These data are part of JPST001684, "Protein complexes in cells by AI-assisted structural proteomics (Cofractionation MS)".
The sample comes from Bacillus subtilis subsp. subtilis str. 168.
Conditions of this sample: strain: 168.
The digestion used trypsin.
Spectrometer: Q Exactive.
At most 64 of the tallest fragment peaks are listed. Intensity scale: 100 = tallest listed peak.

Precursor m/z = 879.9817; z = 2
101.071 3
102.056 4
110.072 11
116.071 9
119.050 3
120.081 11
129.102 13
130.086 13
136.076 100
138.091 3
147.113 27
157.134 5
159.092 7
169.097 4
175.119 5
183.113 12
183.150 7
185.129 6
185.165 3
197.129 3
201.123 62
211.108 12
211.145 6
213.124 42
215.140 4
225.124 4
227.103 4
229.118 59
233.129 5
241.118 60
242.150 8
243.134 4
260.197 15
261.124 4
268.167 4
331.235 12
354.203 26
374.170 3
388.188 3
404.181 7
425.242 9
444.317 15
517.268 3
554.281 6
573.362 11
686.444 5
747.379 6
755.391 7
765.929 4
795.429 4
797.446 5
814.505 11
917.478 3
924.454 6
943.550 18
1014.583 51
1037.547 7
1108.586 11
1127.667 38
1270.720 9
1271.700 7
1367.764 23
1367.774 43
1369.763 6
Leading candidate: EVYPE[Methyl]LAEQLELAIK (90%)
Mods: methylation on E5; Molecular formula: C81H131N17O26; Calculated mass: 1757.9451 Da; Mass error: +2.1 ppm; Matched intensity: 80%; Bonds covered: 13 of 14; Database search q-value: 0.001; Protein: Transketolase (tkt, P45694)
Assignments: {"136.076": "immonium Y", "201.123": "a2", "241.118": "int. PE[Methyl]", "229.118": "b2", "1014.583": "y9", "1367.774": "y12", "213.124": "int. PE[Methyl]-CO", "1127.667": "y10", "147.113": "y1", "354.203": "int. PE[Methyl]L", "943.550": "y8", "260.197": "y2", "444.317": "y4", "129.102": "y1-H2O", "130.086": "y1-NH3", "331.235": "y3", "211.108": "b2-H2O", "573.362": "y5", "814.505": "y7", "1270.720": "y11", "425.242": "int. PE[Methyl]LA", "242.150": "int. QL", "404.181": "int. YPE[Methyl]", "185.129": "int. LA", "554.281": "int. PE[Methyl]LAE", "686.444": "y6", "233.129": "int. YP-CO", "157.134": "int. LA-CO", "243.134": "int. LE", "102.056": "a1", "261.124": "int. YP", "215.140": "int. LE-CO", "765.929": "y13^2", "225.124": "int. LE-H2O", "517.268": "int. YPE[Methyl]L", "374.170": "b3-H2O", "101.071": "immonium Q"}